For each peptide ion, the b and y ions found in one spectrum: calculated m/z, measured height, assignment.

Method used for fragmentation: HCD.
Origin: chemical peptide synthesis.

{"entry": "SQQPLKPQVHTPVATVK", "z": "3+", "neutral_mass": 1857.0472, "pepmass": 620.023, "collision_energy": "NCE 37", "mass": [216.098, 614.387, 147.113, 1176.674, 588.840, 344.156, 715.435, 246.181, 852.494, 347.229, 418.266, 652.888, 757.956, 951.562, 622.841, 682.388, 572.317, 1006.568, 426.751, 709.430, 1079.621, 307.697, 540.314, 1304.769, 441.209, 476.285, 554.293, 1244.675, 907.500, 720.902, 1143.627, 756.420, 358.221], "relInt": [100, 50, 30, 29, 26, 17, 17, 14, 14, 13, 13, 11, 9, 6, 4, 4, 3, 3, 2, 2, 2, 2, 1, 1, 1, 1, 1, 1, 1, 1, 1, 1, 1], "ion": ["b2", "y6", "y1", "y11", "y11++", "b3", "y7", "y2", "y8", "y3", "y4", "y12++", "y14++", "y9", "b11++", "b6", "b10++", "b9", "y8++", "y13++", "y10", "y6++", "y10++", "y12", "b4", "y9++", "b5", "b11", "b8", "b13++", "b10", "b14++", "y7++"]}

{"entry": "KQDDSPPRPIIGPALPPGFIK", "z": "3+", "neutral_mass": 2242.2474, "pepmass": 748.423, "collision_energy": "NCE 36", "mass": [658.392, 147.113, 793.438, 736.896, 561.340, 260.197, 879.027, 652.852, 994.054, 835.511, 660.408, 487.215, 257.161, 372.188, 1585.870, 407.265, 996.588, 1058.083, 992.536, 701.378, 574.247, 919.002, 936.541, 464.287, 1319.809, 567.799, 1304.696, 624.341, 204.136, 462.730, 1134.590, 1049.078, 939.566], "relInt": [100, 34, 22, 22, 22, 19, 11, 9, 9, 8, 8, 8, 8, 7, 7, 6, 6, 4, 4, 4, 4, 4, 3, 3, 3, 3, 3, 3, 2, 2, 2, 2, 2], "ion": ["y6", "y1", "b15++", "b14++", "y5", "y2", "y17++", "b12++", "y19++", "y16++", "y13++", "b4", "b2", "b3", "b15", "y3", "y10", "y20++", "b19++", "b13++", "b5", "b18++", "y18++", "y4", "y13", "b10++", "b12", "b11++", "y3++", "b8++", "b10", "b20++", "y9"]}

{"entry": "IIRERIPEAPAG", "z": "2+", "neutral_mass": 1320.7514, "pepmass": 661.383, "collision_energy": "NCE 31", "mass": [244.129, 504.303, 539.822, 541.262, 315.166, 623.867, 939.489, 810.447, 588.348, 512.319, 548.299, 668.420, 383.277, 604.841, 654.346, 781.504, 227.175, 1007.600, 1095.591, 439.782, 391.256, 147.076], "relInt": [100, 95, 38, 25, 19, 19, 17, 16, 12, 11, 11, 10, 10, 9, 9, 7, 4, 3, 3, 3, 2, 1], "ion": ["y3", "b8++", "b9++", "y6", "y4", "b11++", "y9", "y8", "b10++", "b4", "y10++", "b5", "b3", "y11++", "y7", "b6", "b2", "b8", "y10", "b7++", "b6++", "y2"]}

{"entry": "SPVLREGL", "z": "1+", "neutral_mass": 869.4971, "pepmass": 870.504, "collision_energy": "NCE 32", "mass": [284.160, 553.346, 397.245, 682.388, 474.267, 185.092, 739.410, 587.351, 783.472, 686.420, 318.166], "relInt": [100, 74, 33, 31, 25, 23, 20, 18, 9, 8, 6], "ion": ["b3", "b5", "b4", "b6", "y4", "b2", "b7", "y5", "y7", "y6", "y3"]}

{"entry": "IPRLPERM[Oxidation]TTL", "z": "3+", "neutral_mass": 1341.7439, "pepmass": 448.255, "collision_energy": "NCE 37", "mass": [615.337, 132.102, 431.767, 367.245, 606.332, 233.150, 505.284, 480.329, 555.808, 706.425, 863.429, 566.811, 211.144, 976.513, 637.334], "relInt": [100, 58, 22, 22, 20, 16, 11, 9, 8, 8, 6, 6, 3, 3, 3], "ion": ["y10++", "y1", "b7++", "b3", "b10++", "y2", "b8++", "b4", "b9++", "b6", "y7", "y9++", "b2", "y8", "y5"]}

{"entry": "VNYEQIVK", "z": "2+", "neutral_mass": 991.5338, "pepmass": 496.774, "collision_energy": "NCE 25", "mass": [779.430, 214.119, 893.473, 616.366, 147.113, 487.324, 246.181, 447.240, 359.265, 390.219, 377.182, 747.367, 634.283, 846.436, 506.225], "relInt": [100, 52, 52, 24, 19, 14, 11, 6, 5, 5, 4, 3, 1, 1, 1], "ion": ["y6", "b2", "y7", "y5", "y1", "y4", "y2", "y7++", "y3", "y6++", "b3", "b6", "b5", "b7", "b4"]}

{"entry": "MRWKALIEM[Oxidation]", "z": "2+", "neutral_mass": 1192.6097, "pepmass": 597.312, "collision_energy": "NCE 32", "mass": [899.528, 786.444, 166.053, 1028.571, 295.096, 673.360, 602.323, 514.789, 393.726, 450.268, 408.180, 288.149, 521.264, 906.475, 474.228, 592.301, 337.184], "relInt": [100, 90, 77, 54, 42, 30, 28, 23, 19, 16, 14, 12, 5, 4, 4, 3, 3], "ion": ["b7", "b6", "y1", "b8", "y2", "b5", "b4", "b8++", "b6++", "b7++", "y3", "b2", "y4", "y7", "b3", "y5", "b5++"]}

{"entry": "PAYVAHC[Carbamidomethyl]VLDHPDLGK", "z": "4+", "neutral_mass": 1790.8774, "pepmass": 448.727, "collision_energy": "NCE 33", "mass": [529.298, 265.153, 317.218, 169.097, 204.134, 432.245, 681.335, 645.817, 147.113, 541.936, 431.229, 332.160, 492.563, 666.357, 563.771, 430.880, 577.287, 894.468, 730.869, 400.181, 487.582, 502.266, 565.615, 320.166, 333.682, 781.384, 454.559, 1153.567, 1126.535, 447.738, 639.325, 993.536, 449.716, 497.272, 632.301, 799.356, 391.196, 549.265, 812.401, 898.424, 421.869], "relInt": [100, 81, 64, 59, 42, 36, 34, 34, 29, 27, 27, 26, 23, 23, 21, 20, 20, 20, 20, 19, 19, 19, 19, 18, 17, 17, 17, 16, 13, 9, 9, 9, 7, 6, 5, 5, 5, 5, 4, 4, 3], "ion": ["y5", "y5++", "y3", "b2", "y2", "y4", "y12++", "y11++", "y1", "y14+++", "b4", "b3", "b13+++", "y6", "b10++", "y11+++", "y10++", "y8", "y13++", "b7++", "y13+++", "b5", "y15+++", "b6++", "y6++", "y7", "y12+++", "y10", "b10", "y8++", "b6", "y9", "b8++", "y9++", "b11++", "b7", "y7++", "b15+++", "y14++", "b8", "b11+++"]}

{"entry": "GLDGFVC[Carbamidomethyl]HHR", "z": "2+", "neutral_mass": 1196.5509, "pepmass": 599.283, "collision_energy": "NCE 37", "mass": [175.119, 609.267, 708.336, 1027.453, 912.426, 171.113, 449.237, 312.178, 855.404, 456.716, 286.140, 428.206], "relInt": [100, 100, 74, 62, 60, 54, 43, 39, 20, 19, 10, 9], "ion": ["y1", "y4", "y5", "y8", "y7", "b2", "y3", "y2", "y6", "y7++", "b3", "y6++"]}